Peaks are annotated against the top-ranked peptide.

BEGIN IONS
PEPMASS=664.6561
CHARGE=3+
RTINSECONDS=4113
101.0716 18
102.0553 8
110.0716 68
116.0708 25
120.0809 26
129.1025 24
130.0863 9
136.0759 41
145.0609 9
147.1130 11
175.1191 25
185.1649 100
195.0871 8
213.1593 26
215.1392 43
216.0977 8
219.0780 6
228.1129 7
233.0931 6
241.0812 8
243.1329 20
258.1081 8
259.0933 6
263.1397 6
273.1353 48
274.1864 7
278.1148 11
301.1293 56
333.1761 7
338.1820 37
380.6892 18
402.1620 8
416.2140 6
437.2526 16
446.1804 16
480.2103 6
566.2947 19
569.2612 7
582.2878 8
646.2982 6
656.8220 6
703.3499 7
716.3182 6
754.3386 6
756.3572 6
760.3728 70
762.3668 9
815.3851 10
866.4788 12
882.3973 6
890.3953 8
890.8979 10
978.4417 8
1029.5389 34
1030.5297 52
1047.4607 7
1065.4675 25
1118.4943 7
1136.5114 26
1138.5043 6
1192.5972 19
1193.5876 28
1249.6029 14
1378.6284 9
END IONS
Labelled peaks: Imm-Q 101.0716; Imm-E 102.0553; Imm-H 110.0716; Imm-Y 136.0759; int GS 145.0609; y1 175.1191; a2 185.1649; int GH 195.0871; b2 213.1593; int EL-CO 215.1392; int SQ 216.0977; int EE-H2O 241.0812; int EL 243.1329; int QE 258.1081; int EE 259.0933; int YV 263.1397; y2 274.1864; y6++ 380.6892; int GSQE 402.1620; y3 437.2526; y4 566.2947; y5 703.3499; y12++ 754.3386; y6 760.3728; y15++ 890.3953; y15++ isotope 890.8979; y7 978.4417; y8-H2O 1047.4607; y8 1065.4675; y9-H2O 1118.4943; y9 1136.5114; y10 1249.6029; y11 1378.6284
ID: LVGSQEELASW(diox)GHEYVR
Confidence in the match: probable
Molecular formula: C87H130N24O30
Calculated mass: 1990.9385 Da
Mass error: +4.0 ppm
Explained intensity: 56%
Bonds covered: 13 of 16
From protein: 26S proteasome non-ATPase regulatory subunit 2 (PSMD2, Q13200)
Protein positions: 144-160
Observed mass: 1990.946 Da
Stretches of unproven order: L1-V2, G3-Q5

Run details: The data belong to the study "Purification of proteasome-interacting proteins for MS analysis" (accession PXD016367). In terms of species, the sample is from Homo sapiens. The sample: strain: HCT116; material: cells; genotype: PSMD6-EGFP-3xFLAG knock-in (homozygous); treatment: formaldehyde cross-linking 0.2%; extract: anti-FLAG pull-down, FLAG peptide elution. The digestion used trypsin. Fragment spectra were generated by HCD and measured on Q Exactive.